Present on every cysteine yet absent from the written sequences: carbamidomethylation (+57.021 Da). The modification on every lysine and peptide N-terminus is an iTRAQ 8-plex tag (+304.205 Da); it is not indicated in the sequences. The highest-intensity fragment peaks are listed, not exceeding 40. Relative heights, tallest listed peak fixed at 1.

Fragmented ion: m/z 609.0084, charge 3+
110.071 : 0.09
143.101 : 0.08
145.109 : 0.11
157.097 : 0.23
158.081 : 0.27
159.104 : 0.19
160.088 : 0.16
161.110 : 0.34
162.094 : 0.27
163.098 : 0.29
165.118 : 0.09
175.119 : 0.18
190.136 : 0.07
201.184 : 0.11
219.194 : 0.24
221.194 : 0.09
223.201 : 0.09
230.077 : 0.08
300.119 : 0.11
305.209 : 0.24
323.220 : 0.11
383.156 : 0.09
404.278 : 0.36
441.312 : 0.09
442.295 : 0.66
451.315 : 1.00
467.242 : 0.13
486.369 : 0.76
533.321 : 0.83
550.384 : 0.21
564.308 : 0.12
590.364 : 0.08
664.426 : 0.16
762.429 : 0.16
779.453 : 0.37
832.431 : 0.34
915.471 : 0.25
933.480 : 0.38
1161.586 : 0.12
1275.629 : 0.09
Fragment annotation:
| m/z | ion |
|---|---|
| 451.32 | y1 |
| 533.32 | b2 |
| 933.48 | b6 |
| 779.45 | y4 |
| 404.28 | b1 |
| 832.43 | b5 |
| 915.47 | b6-H2O |
| 305.21 | whole tag |
| 550.38 | y2 |
| 664.43 | y3 |
| 762.43 | y4-NH3 |
| 1161.59 | b8 |
| 300.12 | internal PSD |
| 1275.63 | b9 |
| 230.08 | internal DN |
Possible identities:
1. VEPSDTIDNVK, probability 0.99
Modified residues: only the fixed ones
Matched intensity: 49%
Neutral mass: 1824.003 Da
Cleavage: one end was not made by the enzyme

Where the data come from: Sample: Phaeodactylum tricornutum. Sample details: material: cells. The proteins had been digested by trypsin. Spectra were acquired on LTQ Orbitrap Velos.